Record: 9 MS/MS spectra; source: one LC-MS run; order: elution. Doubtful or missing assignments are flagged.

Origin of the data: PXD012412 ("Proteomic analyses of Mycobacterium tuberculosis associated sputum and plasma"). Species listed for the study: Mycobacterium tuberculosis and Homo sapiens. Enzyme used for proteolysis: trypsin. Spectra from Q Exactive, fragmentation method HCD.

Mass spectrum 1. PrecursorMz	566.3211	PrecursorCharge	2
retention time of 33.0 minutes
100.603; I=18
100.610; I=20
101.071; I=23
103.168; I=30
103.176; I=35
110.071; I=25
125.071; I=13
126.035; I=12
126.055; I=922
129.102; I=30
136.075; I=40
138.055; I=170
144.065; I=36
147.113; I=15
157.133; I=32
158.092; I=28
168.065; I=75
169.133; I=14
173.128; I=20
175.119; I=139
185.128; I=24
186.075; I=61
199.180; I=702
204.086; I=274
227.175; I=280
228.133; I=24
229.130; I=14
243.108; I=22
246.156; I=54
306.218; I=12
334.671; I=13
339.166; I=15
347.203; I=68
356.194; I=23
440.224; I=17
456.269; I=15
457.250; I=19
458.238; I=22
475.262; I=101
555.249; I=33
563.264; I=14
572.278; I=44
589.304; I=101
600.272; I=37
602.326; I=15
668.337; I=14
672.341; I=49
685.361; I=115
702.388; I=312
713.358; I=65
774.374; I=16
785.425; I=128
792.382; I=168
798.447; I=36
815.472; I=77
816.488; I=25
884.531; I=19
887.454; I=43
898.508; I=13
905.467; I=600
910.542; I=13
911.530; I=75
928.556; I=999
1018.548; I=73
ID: IILN[HexNAc]QTAR
Posterior probability: 85%
Ions assigned: 175.119 y1; 246.156 y2; 347.203 y3; 475.262 y4; 792.382 y5; 905.467 y6; 1018.548 y7; 227.175 b2; 158.092 y1-17; 229.130 y2-17; 457.250 y4-18; 458.238 y4-17; 774.374 y5-18; 887.454 y6-18; 199.180 a2; 101.071 immonium Q

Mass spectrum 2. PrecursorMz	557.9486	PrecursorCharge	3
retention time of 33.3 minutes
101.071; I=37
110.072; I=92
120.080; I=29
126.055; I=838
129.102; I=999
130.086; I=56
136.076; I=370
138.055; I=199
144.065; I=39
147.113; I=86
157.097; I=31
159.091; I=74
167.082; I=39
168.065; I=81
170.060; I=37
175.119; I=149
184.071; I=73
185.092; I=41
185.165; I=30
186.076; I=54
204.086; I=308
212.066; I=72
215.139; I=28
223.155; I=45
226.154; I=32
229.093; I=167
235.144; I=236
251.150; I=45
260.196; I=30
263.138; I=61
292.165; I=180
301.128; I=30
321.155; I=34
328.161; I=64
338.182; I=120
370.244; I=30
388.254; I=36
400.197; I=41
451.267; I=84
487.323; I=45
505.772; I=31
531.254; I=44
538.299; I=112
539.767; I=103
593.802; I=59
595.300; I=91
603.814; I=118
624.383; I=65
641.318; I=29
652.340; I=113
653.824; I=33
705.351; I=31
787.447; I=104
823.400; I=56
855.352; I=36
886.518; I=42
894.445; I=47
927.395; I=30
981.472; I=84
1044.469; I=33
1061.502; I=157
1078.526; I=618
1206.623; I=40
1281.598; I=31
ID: unidentified

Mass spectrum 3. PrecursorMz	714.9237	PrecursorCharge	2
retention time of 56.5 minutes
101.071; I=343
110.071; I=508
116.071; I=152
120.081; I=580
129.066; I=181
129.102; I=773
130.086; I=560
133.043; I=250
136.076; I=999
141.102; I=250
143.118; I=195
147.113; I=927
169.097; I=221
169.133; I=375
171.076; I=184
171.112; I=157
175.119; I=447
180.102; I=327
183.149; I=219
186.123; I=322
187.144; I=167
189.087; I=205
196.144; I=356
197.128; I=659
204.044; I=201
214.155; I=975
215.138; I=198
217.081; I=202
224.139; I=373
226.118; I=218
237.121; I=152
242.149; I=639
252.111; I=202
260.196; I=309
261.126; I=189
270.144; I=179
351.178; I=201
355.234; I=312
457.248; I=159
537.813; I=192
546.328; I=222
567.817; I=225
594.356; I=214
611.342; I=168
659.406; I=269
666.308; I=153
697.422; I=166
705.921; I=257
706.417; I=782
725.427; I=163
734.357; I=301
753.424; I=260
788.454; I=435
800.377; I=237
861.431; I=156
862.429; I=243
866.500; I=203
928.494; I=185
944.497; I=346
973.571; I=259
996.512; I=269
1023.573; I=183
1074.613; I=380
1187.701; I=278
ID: QLLTK[Carbamidomethyl]ELANTIK
Posterior probability: 75%
Ions assigned: 147.113 y1; 260.196 y2; 546.328 y5; 659.406 y6; 788.454 y7; 973.571 y8; 1074.613 y9; 537.813 y9^2+; 1187.701 y10; 594.356 y10^2+; 242.149 b2; 355.234 b3; 129.102 y1-18; 130.086 y1-17; 224.139 b2-18; 753.424 b6-17; 866.500 b7-17; 101.071 a1; 214.155 a2; 705.921 p-18^2+; 706.417 p-17^2+; 187.144 int. LT-28; 197.128 int. LT-18; 215.138 int. LT

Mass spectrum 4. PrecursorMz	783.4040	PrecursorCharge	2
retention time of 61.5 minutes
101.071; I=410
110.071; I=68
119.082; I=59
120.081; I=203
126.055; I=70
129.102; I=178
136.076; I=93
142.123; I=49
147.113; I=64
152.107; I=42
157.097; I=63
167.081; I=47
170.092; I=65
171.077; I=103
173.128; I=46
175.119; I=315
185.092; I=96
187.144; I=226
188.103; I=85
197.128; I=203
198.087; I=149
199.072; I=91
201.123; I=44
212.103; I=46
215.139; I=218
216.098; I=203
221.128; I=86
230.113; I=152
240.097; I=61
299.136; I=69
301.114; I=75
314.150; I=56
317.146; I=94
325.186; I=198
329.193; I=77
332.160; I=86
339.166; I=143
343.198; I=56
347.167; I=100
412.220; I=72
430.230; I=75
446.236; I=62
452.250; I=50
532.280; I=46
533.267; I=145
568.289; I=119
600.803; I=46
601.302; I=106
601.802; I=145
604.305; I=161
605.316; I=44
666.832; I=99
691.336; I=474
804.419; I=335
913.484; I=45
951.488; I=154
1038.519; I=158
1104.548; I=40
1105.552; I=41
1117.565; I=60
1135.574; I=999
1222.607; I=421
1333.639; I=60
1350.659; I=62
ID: SAALSFSISSRDLPGG at M+1
Posterior probability: 60%
Ions assigned: 1135.574 y11; 568.289 y11^2+; 230.113 b3; 343.198 b4; 430.230 b5; 1222.607 b12; 1117.565 y11-18; 212.103 b3-18; 325.186 b4-18; 412.220 b5-18; 120.081 immonium F

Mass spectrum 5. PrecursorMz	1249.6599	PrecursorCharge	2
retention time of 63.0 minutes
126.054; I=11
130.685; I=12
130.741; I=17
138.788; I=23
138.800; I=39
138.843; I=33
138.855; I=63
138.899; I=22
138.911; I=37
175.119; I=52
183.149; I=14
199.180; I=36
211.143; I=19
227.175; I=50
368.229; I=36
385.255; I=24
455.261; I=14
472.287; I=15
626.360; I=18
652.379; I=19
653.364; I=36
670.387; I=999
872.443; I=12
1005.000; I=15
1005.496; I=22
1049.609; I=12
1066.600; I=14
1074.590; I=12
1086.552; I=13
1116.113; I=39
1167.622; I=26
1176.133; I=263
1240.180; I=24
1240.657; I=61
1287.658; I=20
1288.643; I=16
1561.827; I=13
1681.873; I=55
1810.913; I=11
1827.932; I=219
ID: GVSGVDLYRSHIPLAFDPTSIPR at M+1
Posterior probability: 60%
Ions assigned: 175.119 y1; 385.255 y3; 472.287 y4; 670.387 y6; 1827.932 b17; 368.229 y3-17; 455.261 y4-17; 652.379 y6-18; 653.364 y6-17; 1810.913 b17-17; 1005.000 b19-17^2+; 1240.657 p-17^2+; 183.149 int. IP-28; 211.143 int. IP; 1005.496 b19-17^2+ 13C

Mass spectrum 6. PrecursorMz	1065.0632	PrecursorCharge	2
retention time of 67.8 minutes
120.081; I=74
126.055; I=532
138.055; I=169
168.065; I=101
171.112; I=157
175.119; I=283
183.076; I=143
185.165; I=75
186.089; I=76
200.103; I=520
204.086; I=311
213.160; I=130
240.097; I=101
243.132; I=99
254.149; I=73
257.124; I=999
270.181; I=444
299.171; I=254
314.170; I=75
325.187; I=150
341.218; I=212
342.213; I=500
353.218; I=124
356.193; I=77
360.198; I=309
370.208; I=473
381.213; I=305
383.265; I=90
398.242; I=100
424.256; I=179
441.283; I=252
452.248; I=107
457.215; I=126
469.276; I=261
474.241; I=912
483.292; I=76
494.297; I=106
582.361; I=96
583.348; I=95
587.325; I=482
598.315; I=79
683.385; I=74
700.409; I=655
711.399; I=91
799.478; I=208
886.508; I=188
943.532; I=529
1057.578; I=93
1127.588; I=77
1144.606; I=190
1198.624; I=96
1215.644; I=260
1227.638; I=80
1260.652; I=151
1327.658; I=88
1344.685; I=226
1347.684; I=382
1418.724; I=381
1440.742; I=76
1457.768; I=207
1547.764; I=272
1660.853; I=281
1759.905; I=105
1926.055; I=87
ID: AQGLVLEASN[HexNAc]GSVLINGQR
Posterior probability: 85%
Ions assigned: 175.119 y1; 360.198 y3; 474.241 y4; 587.325 y5; 700.409 y6; 799.478 y7; 886.508 y8; 943.532 y9; 1260.652 y10; 1347.684 y11; 1418.724 y12; 1547.764 y13; 1660.853 y14; 1759.905 y15; 200.103 b2; 257.124 b3; 370.208 b4; 469.276 b5; 582.361 b6; 711.399 b7; 457.215 y4-17; 683.385 y6-17; 183.076 b2-17; 240.097 b3-17; 452.248 b5-17; 342.213 a4; 441.283 a5; 171.112 int. GL; 185.165 int. LV-28; 213.160 int. LV; 243.132 int. LE; 270.181 int. GLV; 299.171 int. QGL; 314.170 int. LEA; 341.218 int. LIN; 383.265 int. GLVL; 398.242 int. QGLV

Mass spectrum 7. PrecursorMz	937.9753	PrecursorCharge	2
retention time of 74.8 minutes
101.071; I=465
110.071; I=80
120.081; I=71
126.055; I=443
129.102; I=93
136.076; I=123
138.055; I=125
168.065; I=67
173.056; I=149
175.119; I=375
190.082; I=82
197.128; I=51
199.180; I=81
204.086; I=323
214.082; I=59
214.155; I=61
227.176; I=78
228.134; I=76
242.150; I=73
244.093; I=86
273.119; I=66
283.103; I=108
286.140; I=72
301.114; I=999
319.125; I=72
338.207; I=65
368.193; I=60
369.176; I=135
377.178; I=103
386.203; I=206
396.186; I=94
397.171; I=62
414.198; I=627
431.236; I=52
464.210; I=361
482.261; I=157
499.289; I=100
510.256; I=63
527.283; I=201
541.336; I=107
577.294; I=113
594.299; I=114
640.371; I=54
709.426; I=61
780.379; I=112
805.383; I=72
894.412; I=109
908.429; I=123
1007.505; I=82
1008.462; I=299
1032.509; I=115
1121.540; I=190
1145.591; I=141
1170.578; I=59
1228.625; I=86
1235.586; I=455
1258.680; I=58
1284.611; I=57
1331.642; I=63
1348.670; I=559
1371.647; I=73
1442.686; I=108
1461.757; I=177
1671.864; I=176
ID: GDQLILNLNN[HexNAc]ISSDR
Posterior probability: 85%
Next best: GDQLILNLN[HexNAc]NISSDR (confidence 5%)
Ions assigned, taking the likeliest candidate: 175.119 y1; 377.178 y3; 464.210 y4; 577.294 y5; 894.412 y6; 1008.462 y7; 1121.540 y8; 1235.586 y9; 1348.670 y10; 1461.757 y11; 173.056 b2; 301.114 b3; 414.198 b4; 527.283 b5; 640.371 b6; 1331.642 y10-17; 283.103 b3-18; 396.186 b4-18; 397.171 b4-17; 510.256 b5-17; 273.119 a3; 386.203 a4; 499.289 a5; 199.180 int. LI-28; 214.155 int. QL-28; 227.176 int. LI; 228.134 int. LN; 242.150 int. QL; 244.093 int. DQ; 101.071 immonium Q

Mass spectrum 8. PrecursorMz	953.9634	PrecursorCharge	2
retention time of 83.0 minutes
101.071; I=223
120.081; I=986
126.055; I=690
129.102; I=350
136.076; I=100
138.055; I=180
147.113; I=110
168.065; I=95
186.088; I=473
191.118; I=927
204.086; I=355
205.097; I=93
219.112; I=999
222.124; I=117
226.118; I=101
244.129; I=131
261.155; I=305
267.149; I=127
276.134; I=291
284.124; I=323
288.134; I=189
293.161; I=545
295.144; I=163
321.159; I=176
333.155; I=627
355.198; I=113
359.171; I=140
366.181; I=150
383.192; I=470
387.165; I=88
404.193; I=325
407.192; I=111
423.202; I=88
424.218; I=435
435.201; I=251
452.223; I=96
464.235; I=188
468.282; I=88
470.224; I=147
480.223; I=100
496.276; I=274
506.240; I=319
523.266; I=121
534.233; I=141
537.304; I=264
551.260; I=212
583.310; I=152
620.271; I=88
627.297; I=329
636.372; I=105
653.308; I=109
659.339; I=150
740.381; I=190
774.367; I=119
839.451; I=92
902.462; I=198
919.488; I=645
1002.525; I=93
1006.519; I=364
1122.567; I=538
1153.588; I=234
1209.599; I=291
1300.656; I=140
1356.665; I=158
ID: AFGQFFS[HexNAc]PGEVIYNK
Posterior probability: 80%
Ions assigned: 147.113 y1; 261.155 y2; 424.218 y3; 537.304 y4; 636.372 y5; 919.488 y8; 1209.599 y9; 1356.665 y10; 219.112 b2; 276.134 b3; 404.193 b4; 551.260 b5; 129.102 y1-18; 244.129 y2-17; 407.192 y3-17; 902.462 y8-17; 387.165 b4-17; 534.233 b5-17; 191.118 a2; 523.266 a5; 186.088 int. GQ; 205.097 int. FG; 267.149 int. FF-28; 284.124 int. PGE; 295.144 int. FF; 333.155 int. FGQ; 383.192 int. PGEV; 423.202 int. QFF; 480.223 int. FGQF; 496.276 int. PGEVI; 659.339 int. PGEVIY; 101.071 immonium Q; 120.081 immonium F; 136.076 immonium Y

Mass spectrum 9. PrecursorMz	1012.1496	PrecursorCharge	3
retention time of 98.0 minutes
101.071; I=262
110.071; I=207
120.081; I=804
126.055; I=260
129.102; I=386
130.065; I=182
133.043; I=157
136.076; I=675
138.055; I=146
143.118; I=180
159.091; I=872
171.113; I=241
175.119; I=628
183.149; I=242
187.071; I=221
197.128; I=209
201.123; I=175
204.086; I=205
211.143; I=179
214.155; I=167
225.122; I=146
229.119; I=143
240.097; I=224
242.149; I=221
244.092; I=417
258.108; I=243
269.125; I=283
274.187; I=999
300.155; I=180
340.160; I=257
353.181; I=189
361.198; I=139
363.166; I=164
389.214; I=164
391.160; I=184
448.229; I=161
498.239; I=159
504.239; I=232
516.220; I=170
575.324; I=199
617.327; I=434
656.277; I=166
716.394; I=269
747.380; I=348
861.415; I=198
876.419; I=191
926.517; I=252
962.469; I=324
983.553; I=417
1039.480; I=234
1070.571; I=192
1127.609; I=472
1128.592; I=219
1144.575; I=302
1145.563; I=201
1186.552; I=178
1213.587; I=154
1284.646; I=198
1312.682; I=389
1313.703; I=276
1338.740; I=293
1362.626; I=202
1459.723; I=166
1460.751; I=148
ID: QLGC[Carbamidomethyl]GWAM[Oxidation]SAPGN[Deamidated]ARFGQGSGPIVLDDVR at M+1
Posterior probability: 35%
Next best: QLGC[Carbamidomethyl]GWAM[Oxidation]SAPGNARFGQGSGPIVLDDVR at M+2 (confidence 35%); Q[Deamidated]LGC[Carbamidomethyl]GWAM[Oxidation]SAPGNARFGQGSGPIVLDDVR at M+1 (confidence 10%)
Ions assigned, taking the likeliest candidate: 175.119 y1; 274.187 y2; 389.214 y3; 504.239 y4; 617.327 y5; 716.394 y6; 926.517 y8; 983.553 y9; 1070.571 y10; 1127.609 y11; 1312.682 y13; 242.149 b2; 516.220 b5; 300.155 y5-18^2+; 225.122 b2-17; 101.071 a1; 214.155 a2; 143.118 int. LG-28; 171.113 int. LG; 183.149 int. PI-28; 187.071 int. N[Deamidated]A; 201.123 int. LD-28; 211.143 int. PI; 229.119 int. LD; 244.092 int. GN[Deamidated]A; 361.198 int. RFG; 120.081 immonium F; 133.043 immonium C(cam); 159.091 immonium W